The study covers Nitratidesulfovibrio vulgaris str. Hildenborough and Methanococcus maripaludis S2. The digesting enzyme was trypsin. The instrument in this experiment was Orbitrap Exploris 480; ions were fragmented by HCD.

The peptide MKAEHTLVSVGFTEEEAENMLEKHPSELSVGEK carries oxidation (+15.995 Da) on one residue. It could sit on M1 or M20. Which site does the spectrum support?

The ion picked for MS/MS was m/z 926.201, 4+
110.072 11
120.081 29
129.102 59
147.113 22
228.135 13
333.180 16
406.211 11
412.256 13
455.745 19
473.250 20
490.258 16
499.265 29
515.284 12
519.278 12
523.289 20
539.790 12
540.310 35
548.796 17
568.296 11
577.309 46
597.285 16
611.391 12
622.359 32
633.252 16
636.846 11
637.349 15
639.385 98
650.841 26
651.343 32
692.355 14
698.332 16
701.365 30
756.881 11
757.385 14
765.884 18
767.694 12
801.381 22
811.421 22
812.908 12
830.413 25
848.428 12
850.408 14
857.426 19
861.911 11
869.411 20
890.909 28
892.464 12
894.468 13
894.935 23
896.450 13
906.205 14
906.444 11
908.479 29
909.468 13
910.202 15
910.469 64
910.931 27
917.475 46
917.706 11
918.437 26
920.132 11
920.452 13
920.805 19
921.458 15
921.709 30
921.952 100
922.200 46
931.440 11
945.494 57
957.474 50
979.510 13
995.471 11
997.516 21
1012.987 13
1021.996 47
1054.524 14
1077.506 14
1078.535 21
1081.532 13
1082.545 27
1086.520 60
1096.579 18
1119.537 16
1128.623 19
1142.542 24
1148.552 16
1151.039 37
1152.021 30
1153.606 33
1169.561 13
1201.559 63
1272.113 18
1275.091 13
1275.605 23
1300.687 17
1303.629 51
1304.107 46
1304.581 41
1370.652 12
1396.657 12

M20 is the site: MKAEHTLVSVGFTEEEAENM(+15.99)LEKHPSELSVGEK. b8 at 910.469, y19++ at 1086.520 and y21++ at 1201.559 can be explained by M20 but not by M1.

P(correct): 99%
What each peak is:
110.072 H immonium
120.081 F immonium
129.102 y1-H2O
147.113 y1
333.180 y3
406.211 b7++
455.745 b8++
473.250 y9++
490.258 b9-H2O++
499.265 b9++
519.278 y5
539.790 b10-H2O++
548.796 b10++
568.296 b11-H2O++
577.309 b11++
597.285 b5
650.841 b12++
651.343 b12++ isotope
692.355 b13-H2O++
698.332 b6
701.365 b13++
756.881 b14-H2O++
757.385 b14-NH3++
765.884 b14++
767.694 y20+++
801.381 y21+++
811.421 b7
830.413 b15++
848.428 y8
850.408 y22+++
857.426 y15++
869.411 y23+++
892.464 b8-H2O
894.935 b16++
910.202 p-CH4SO++++
910.469 b8
921.458 b17-H2O++
921.709 p-H2O++++
921.952 y16++
931.440 y25+++
945.494 y9
957.474 y17++
979.510 b9-H2O
997.516 b9
1012.987 y18-H2O++
1021.996 y18++
1077.506 y19-H2O++
1081.532 y29+++
1082.545 y10
1086.520 y19++
1096.579 b10
1151.039 y20++
1153.606 b11
1169.561 y21-CH4SO++
1201.559 y21++
1275.091 y22++
1300.687 b12
1370.652 b24-NH3++
1396.657 y25++